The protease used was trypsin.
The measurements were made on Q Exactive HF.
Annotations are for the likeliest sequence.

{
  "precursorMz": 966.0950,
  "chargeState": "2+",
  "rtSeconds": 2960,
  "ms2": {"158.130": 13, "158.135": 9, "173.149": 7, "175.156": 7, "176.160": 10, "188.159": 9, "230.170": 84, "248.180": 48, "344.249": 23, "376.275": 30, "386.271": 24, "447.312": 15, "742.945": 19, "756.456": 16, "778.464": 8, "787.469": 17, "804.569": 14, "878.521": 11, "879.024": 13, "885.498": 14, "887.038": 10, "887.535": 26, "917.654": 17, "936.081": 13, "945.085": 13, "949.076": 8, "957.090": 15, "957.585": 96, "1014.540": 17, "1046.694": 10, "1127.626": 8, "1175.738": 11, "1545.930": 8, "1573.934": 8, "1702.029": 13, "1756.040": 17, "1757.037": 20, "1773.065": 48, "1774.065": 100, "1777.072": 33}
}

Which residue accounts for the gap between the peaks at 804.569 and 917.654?
With a residue mass of 113.084, leucine or isoleucine (L/I) matches the gap of 113.085.

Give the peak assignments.
- y1 +K(tmt), 376.275
- y2 +A, 447.312
- y3 +K(tmt), 804.569
- y4 +I, 917.654
- y5 +E, 1046.694
- y6 +E, 1175.738
- y9 +QLE, 1545.930
- b1 +(tmt)-R, 386.271
- b4 +QLE, 756.456
- b5 +E, 885.498
- b6 +E, 1014.540
- b7 +I, 1127.626
- b8 2+ +K(tmt), 742.945
- b9 2+ +A, 778.464
- parent-H2O 2+, 957.090
- parent-NH3 2+, 957.585
- cleaved tag, 230.170

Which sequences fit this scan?
(tmt)-RQLEEEIK(tmt)AK(tmt)
Estimated probability: 0.99

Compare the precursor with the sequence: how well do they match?
Theoretical m/z = 966.0983, thus error = -3.4 ppm.

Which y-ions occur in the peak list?
y1, y2, y3, y4, y5, y6 and y9.

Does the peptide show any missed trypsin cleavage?
Yes: after R1 and K8 (2 in all).